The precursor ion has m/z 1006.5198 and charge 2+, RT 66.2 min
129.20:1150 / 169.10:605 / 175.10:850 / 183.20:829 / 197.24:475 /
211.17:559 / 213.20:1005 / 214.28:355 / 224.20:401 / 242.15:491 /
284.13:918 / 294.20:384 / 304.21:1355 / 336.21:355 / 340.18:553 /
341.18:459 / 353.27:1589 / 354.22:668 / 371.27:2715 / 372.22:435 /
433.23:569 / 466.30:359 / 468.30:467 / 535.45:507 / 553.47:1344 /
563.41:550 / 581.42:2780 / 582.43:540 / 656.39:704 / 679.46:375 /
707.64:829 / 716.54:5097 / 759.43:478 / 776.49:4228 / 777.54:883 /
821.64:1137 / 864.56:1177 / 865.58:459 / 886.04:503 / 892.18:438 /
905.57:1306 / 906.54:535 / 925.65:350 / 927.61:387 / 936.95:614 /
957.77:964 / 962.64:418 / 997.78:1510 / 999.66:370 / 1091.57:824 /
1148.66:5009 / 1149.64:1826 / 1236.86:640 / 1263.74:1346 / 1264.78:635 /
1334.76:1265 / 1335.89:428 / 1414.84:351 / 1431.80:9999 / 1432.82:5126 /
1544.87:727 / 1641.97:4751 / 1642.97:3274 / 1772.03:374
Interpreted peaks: y1 (175.10) | y2 (304.21) | y3 (433.23) | y5 (679.46) | y6 (776.49) | y7 (905.57) | y9 (1091.57) | y10 (1148.66) | y11 (1263.74) | y12 (1334.76) | y13 (1431.80) | y13 2+ (716.54) | y14 (1544.87) | y15 (1641.97) | y15 2+ (821.64) | y16 2+ (886.04) | b2 (242.15) | b3 (371.27) | b4 (468.30) | b5 (581.42) | b8 (864.56) | b12 (1236.86) | y6-NH3 (759.43) | y13-NH3 (1414.84) | y13-H2O 2+ (707.64) | b2-H2O (224.20) | b3-H2O (353.27) | b5-H2O (563.41) | a5 (553.47) | p-H2O 2+ (997.78) | b3 M+1 (372.22) | b5 M+1 (582.43) | y6 M+1 (777.54) | b8 M+1 (865.58) | y7 M+1 (906.54) | y10 M+1 (1149.64) | y11 M+1 (1264.78) | y12 M+1 (1335.89) | y13 M+1 (1432.82) | y15 M+1 (1642.97)
Plausible peptides: {"KLEPLPADGSVEPFVEER": "99%"}
Formula: C90H142N22O30 | Calculated mass: 2011.0262 Da | Matched intensity: 83% | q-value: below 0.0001 | Organism: Toxoplasma gondii | Measured neutral mass: 2011.025 Da | Residues the ladder does not order: K1-L2, S10-V11, F14-V15

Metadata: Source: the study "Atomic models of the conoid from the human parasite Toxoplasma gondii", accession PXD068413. organism=Toxoplasma gondii. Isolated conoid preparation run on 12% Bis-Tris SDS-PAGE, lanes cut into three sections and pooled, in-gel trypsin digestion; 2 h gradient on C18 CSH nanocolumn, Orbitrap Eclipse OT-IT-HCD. Digestion of the proteins employed trypsin. Run on Orbitrap Eclipse. Fragments were measured at unit resolution, so match them within 0.5 m/z.